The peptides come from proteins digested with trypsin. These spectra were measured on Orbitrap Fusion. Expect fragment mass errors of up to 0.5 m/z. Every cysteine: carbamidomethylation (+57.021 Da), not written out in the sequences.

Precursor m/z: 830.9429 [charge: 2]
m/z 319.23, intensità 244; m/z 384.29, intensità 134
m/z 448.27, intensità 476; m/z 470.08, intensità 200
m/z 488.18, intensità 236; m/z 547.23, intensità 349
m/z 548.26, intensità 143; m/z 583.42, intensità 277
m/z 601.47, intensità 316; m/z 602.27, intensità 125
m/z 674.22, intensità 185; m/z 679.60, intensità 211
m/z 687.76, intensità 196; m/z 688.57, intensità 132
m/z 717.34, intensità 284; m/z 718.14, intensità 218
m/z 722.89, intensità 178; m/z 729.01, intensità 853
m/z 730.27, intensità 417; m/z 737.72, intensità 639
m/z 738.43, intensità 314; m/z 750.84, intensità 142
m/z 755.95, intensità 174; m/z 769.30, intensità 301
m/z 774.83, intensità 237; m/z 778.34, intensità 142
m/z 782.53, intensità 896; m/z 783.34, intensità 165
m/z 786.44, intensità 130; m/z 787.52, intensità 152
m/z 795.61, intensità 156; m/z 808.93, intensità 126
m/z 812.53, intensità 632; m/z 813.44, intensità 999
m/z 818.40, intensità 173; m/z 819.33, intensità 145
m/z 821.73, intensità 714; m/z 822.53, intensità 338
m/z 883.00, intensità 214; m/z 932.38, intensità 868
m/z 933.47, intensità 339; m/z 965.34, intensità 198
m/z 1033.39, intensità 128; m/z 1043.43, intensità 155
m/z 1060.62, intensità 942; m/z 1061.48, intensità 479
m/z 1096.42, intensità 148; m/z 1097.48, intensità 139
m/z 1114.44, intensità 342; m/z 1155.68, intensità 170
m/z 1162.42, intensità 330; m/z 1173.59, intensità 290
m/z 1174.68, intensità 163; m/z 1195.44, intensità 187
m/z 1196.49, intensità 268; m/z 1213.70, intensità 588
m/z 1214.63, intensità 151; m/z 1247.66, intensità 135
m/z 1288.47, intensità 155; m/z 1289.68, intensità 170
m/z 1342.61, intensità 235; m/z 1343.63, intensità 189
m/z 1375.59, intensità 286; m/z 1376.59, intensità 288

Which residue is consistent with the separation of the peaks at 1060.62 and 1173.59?
The match is leucine or isoleucine (L/I): gap 112.97, residue mass 113.08.

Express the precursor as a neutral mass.
Applying (m/z − 1.00728) × 2 yields 1659.871 Da.

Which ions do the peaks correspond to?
{"y10": 1060.62, "y9": 932.38, "b7 or y14-H2O++": 729.01, "precursor-H2O++": 821.73, "y14++": 737.72, "b12": 1213.70, "y10 isotope": 1061.48, "y4": 448.27, "y5": 547.23, "b11": 1114.44, "y9 isotope": 933.47, "b6": 601.47, "y11": 1173.59, "y13 isotope": 1376.59, "y13": 1375.59, "y7": 717.34, "b6-H2O": 583.42, "b12-NH3": 1196.49, "y3": 319.23, "b5": 488.18, "b13": 1342.61, "b5-H2O": 470.08, "b13 isotope": 1343.63, "b12-H2O": 1195.44, "y11 isotope": 1174.68, "y10-NH3": 1043.43, "y12": 1288.47, "y15++": 787.52, "b12 isotope": 1214.63, "b11-H2O": 1096.42, "y5 isotope": 548.26, "b6 isotope": 602.27}

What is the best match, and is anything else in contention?
SVVSDLQTNGLVETAK - 99%

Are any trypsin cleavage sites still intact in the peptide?
No missed sites.

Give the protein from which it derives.
Small rubber particle protein (KP509_16G074600, A0A8T2T1K6), residues 125 to 140.

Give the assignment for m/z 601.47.
You are looking at b6 at m/z 601.47, which corresponds to the first 6 residues (SVVSDL), charge 1+.